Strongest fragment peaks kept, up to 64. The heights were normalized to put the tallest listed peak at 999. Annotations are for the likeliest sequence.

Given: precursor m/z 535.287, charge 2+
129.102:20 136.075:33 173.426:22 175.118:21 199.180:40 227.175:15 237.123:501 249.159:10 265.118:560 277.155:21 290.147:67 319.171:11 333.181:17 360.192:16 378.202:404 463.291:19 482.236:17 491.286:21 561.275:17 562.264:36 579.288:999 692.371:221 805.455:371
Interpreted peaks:
y1: 175.118
y3: 319.171
y4: 482.236
y5: 579.288
y5(2+): 290.147
y6: 692.371
y7: 805.455
b2: 265.118
b3: 378.202
b4: 491.286
y5-H2O: 561.275
y5-NH3: 562.264
b3-H2O: 360.192
a2: 237.123
a4: 463.291
internal LI-CO: 199.180
internal LI: 227.175
internal YL-CO: 249.159
internal YL: 277.155
immonium Y: 136.075
Top hit: TYLIPYGSR, 0.99
Explained intensity: 98%
Bond coverage: 6 of 8
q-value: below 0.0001
Precursor neutral mass: 1068.559 Da

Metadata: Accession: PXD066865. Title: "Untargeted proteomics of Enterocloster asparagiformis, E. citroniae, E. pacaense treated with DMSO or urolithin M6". Experimental condition: material: cell lysate; treatment: vehicle (DMSO); time: 4 h. The proteins were cleaved with trypsin. The instrument used was Orbitrap Fusion.